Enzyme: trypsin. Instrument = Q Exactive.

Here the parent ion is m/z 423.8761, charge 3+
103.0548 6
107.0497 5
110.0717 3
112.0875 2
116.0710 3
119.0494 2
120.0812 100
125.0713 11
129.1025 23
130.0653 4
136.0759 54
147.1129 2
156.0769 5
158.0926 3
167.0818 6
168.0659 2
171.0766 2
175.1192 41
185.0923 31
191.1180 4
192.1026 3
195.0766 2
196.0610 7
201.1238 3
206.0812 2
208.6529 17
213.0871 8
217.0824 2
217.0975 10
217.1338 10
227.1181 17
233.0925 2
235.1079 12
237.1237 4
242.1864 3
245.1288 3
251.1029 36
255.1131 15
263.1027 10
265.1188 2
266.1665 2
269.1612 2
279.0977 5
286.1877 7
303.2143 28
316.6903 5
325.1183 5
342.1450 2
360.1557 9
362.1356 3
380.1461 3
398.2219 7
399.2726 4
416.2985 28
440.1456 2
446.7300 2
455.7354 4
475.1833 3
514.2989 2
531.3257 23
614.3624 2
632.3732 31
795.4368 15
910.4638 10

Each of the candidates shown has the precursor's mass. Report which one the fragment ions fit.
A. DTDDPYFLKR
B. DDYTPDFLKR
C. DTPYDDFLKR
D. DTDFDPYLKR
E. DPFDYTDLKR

(E)

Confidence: 0.99
Marked peaks:
112.0875 immonium R-NH3
120.0812 immonium F
136.0759 immonium Y
158.0926 y1-NH3
175.1192 y1
185.0923 a2
195.0766 b2-H2O
208.6529 y3^2
213.0871 b2
217.0824 TD internal
217.1338 PF-CO internal
235.1079 FD-CO internal
237.1237 YT-CO internal
242.1864 LK internal
245.1288 PF internal
251.1029 DY-CO internal
263.1027 FD internal
265.1188 YT internal
266.1665 y4^2
279.0977 DY internal
286.1877 y2-NH3
303.2143 y2
316.6903 y5^2
342.1450 b3-H2O
360.1557 b3
362.1356 DYT-H2O internal
380.1461 DYT internal
398.2219 y6^2
399.2726 y3-NH3
416.2985 y3
446.7300 y7-H2O^2
455.7354 y7^2
475.1833 b4
514.2989 y4-NH3
531.3257 y4
614.3624 y5-H2O
632.3732 y5
795.4368 y6
910.4638 y7